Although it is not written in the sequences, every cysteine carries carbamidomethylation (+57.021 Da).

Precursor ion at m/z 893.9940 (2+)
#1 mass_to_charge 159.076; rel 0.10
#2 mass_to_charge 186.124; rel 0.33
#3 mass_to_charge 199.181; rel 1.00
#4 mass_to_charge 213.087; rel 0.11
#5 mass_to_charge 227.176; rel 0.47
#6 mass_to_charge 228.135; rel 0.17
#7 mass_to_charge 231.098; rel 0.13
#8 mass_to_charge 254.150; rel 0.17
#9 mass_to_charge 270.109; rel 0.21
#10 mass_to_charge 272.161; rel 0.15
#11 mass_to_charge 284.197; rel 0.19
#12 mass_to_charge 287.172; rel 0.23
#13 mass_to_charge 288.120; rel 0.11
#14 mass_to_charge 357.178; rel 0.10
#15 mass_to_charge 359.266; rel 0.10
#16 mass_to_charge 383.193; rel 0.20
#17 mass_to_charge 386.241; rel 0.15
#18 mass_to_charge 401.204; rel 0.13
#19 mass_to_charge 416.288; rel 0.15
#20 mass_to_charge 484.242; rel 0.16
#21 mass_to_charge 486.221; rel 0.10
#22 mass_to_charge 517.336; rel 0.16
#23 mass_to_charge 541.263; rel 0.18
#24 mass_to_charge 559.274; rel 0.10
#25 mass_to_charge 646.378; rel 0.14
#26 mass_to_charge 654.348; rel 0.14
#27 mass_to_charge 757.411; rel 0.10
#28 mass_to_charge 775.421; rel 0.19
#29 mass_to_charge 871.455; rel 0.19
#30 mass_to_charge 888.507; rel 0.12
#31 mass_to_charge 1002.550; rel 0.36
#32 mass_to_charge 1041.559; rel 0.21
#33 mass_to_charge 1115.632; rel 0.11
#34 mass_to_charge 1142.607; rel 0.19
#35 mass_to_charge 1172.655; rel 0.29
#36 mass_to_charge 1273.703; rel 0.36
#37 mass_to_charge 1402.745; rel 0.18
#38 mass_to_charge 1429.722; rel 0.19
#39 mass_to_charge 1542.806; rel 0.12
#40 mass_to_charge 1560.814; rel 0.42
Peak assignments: y3 +KVL = 359.27, y4 +G = 416.29, y5 +T = 517.34, y6 +E = 646.38, y7 +E = 775.42, y8 +L = 888.51, y9 +N = 1002.55, y10 +I = 1115.63, y11 +G = 1172.66, y12 +T = 1273.70, y13 +E = 1402.75, y15 +GT = 1560.81, b2 +IL = 227.18, b3 +G = 284.20, y7-H2O = 757.41, y15-H2O = 1542.81, b7-H2O = 654.35, a2 = 199.18, internal GT = 159.08, internal GK = 186.12, internal TE-H2O = 213.09, internal IN = 228.14, internal TE = 231.10, internal LGT-H2O = 254.15, internal GTE-H2O = 270.11, internal LGT = 272.16, internal TGK = 287.17, internal GTE = 288.12, internal NLE = 357.18, internal TGKV = 386.24, internal LGTE = 401.20, internal NLEE = 486.22
Candidates:
- ILGTETGINLEETGKVL 99%
Formula: C78H135N19O28; Backbone bonds with an ion: 13 of 16; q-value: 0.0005; Precursor neutral mass: 1785.973 Da

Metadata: Source species: Caenorhabditis elegans. Sample conditions: strain: syp-4::ha(ie29); gfp::cosa-1(meIs8); genotype: HA-tagged SYP-4, GFP-tagged COSA-1; material: meiotic nuclei from germline; time: young adult (48 hours after L1); medium: peptone-enriched nematode growth medium with E. coli OP50; treatment: bait: anti-HA antibody (SYP-4::HA); extract: anti-HA immunoprecipitation, in-gel digestion. Protease: chymotrypsin.